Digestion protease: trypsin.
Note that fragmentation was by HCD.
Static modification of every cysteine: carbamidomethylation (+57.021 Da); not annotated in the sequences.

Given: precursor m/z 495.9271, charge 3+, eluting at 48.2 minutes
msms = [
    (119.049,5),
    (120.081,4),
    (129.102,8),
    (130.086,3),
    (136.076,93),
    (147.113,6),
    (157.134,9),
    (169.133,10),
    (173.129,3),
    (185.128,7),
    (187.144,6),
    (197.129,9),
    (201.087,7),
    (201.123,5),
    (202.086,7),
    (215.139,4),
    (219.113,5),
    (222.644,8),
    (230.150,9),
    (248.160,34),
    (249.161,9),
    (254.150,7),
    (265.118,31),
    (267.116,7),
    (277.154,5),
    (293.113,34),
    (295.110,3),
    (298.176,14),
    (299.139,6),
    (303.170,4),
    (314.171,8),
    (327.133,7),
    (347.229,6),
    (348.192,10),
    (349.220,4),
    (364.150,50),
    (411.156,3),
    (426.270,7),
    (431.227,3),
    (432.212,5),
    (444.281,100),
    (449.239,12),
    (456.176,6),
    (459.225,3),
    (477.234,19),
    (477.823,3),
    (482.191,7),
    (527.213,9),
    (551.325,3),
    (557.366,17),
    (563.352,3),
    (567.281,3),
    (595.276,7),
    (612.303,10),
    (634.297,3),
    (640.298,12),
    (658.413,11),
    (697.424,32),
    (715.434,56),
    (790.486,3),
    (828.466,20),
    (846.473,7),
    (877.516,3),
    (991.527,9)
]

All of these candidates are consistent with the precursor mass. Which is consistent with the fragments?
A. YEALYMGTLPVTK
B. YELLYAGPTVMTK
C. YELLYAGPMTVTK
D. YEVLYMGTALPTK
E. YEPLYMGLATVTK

Answer: A

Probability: 99%
Assigned peaks: 129.102 y1-H2O | 130.086 y1-NH3 | 136.076 immonium Y | 147.113 y1 | 157.134 internal AL-CO | 169.133 internal PV-CO | 173.129 internal VT-CO | 185.128 internal AL | 187.144 internal TL-CO | 197.129 internal PV | 201.087 internal EA | 201.123 internal VT | 215.139 internal TL | 222.644 y4++ | 230.150 y2-H2O | 248.160 y2 | 249.161 internal LY-CO | 265.118 a2 | 267.116 internal YM-CO | 277.154 internal LY | 293.113 b2 | 295.110 internal YM | 298.176 internal PVT | 314.171 internal EAL | 347.229 y3 | 348.192 internal ALY | 364.150 b3 | 426.270 y4-H2O | 444.281 y4 | 449.239 a4 | 459.225 b4-H2O | 477.234 b4 | 557.366 y5 | 612.303 a5 | 640.298 b5 | 658.413 y6 | 697.424 y7-H2O | 715.434 y7 | 828.466 y8-H2O | 846.473 y8 | 991.527 y9-H2O